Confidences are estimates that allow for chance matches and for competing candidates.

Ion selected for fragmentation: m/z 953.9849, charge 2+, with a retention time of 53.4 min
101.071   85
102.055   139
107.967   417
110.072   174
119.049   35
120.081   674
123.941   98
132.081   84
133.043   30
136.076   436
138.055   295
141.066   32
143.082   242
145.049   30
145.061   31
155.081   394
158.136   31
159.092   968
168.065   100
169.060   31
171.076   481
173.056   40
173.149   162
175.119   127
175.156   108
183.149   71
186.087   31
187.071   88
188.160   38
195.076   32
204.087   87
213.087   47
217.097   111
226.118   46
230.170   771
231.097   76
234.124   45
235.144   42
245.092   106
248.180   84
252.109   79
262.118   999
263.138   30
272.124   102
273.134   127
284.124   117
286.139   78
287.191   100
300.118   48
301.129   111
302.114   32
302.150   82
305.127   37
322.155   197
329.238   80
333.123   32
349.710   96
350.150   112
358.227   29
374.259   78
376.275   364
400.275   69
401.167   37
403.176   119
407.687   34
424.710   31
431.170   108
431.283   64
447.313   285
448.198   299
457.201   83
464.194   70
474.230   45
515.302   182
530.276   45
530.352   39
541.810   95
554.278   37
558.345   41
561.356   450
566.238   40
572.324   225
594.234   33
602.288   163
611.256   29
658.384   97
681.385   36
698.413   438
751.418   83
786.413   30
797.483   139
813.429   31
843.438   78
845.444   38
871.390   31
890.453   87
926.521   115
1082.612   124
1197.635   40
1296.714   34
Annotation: 376.28 = y1 +K[TMT6plex] | 447.31 = y2 +A | 561.36 = y3 +N | 698.41 = y4 +H | 797.48 = y5 +V | 926.52 = y6 +E | 1082.61 = y8 +GV | 541.81 = y8 2+ | 1197.64 = y9 +D | 1296.71 = y10 +V | 262.12 = b2 +FN | 448.20 = b3 +W | 611.26 = b4 +Y | 681.39 = y4-NH3 | 245.09 = b2-NH3 | 431.17 = b3-NH3 | 594.23 = b4-NH3 | 234.12 = a2 | 145.06 = internal DG-CO | 173.06 = internal DG | 186.09 = internal NA | 235.14 = internal YV-CO | 252.11 = internal HN | 263.14 = internal YV | 272.12 = internal VDG | 273.13 = internal NW-CO | 286.14 = internal GVE | 301.13 = internal NW | 322.16 = internal WY-CO | 350.15 = internal WY | 401.17 = internal DGVE | 464.19 = internal NWY | 102.06 = Imm-E | 110.07 = Imm-H | 120.08 = Imm-F | 136.08 = Imm-Y | 159.09 = Imm-W | 230.17 = whole tag
Best hit: FNWYVDGVEVHNAK[TMT6plex]
Probability correct: 99%
Calculated mass: 1905.9576 Da; Precursor mass error: -1.3 ppm; Matched intensity: 58%; Backbone bonds with an ion: 11 of 13; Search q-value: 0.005; Neutral mass: 1905.955 Da; Order not fixed by the main ion series: F1-N2, G7-V8

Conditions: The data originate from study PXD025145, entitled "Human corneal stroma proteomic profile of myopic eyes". Source species: Homo sapiens. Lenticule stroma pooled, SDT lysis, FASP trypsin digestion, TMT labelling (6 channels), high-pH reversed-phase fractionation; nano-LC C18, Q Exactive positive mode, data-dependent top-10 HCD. Experimental condition: run type: fraction series; material: corneal stroma tissue (surgical lenticule); clinical group: myopia; tmt channels: low myopia (3 pools) and high myopia (3 pools); fraction: fraction 11. Proteolysis: trypsin. The mass spectrometer used was Q Exactive, with HCD as the fragmentation method.